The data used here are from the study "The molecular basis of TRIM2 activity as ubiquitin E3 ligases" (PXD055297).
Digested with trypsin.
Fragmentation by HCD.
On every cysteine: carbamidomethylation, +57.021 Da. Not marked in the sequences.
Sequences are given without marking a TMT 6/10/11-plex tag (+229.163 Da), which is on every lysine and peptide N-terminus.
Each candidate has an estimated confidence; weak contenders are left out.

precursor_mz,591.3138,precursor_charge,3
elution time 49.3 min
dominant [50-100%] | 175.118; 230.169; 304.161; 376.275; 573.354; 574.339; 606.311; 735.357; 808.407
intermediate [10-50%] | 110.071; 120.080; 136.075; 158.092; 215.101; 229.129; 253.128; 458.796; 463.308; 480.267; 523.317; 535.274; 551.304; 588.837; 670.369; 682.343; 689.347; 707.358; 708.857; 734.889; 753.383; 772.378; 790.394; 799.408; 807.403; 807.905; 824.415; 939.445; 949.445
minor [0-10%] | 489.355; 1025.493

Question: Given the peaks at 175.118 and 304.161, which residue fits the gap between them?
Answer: The observed gap, 129.043, agrees with the residue mass of glutamate (E), 129.043.

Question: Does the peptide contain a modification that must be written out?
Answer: No, there is none to report.

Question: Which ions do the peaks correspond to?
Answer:
- 175.12: y1 +R
- 304.16: y2 +E
- 458.80: b4^2
- 523.32: b5^2 +E
- 588.84: b6^2 +M
- 670.37: b7^2 +Y
- 734.89: b8^2 +E
- 799.41: b9^2 +E
- 158.09: y1-17
- 136.08: Imm-Y
- 230.17: tag ion

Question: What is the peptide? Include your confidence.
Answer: SKLEEMYEER
Match probability: 99%

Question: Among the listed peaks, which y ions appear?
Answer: y1 and y2.

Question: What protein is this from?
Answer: Kinesin-like protein KIF15 (KIF15, Q9NS87, Homo sapiens), residues 1310 to 1319 (not unique: other genes encoding it, 1).

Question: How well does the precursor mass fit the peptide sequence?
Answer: m/z (calc) = 591.3149; error = -1.8 ppm.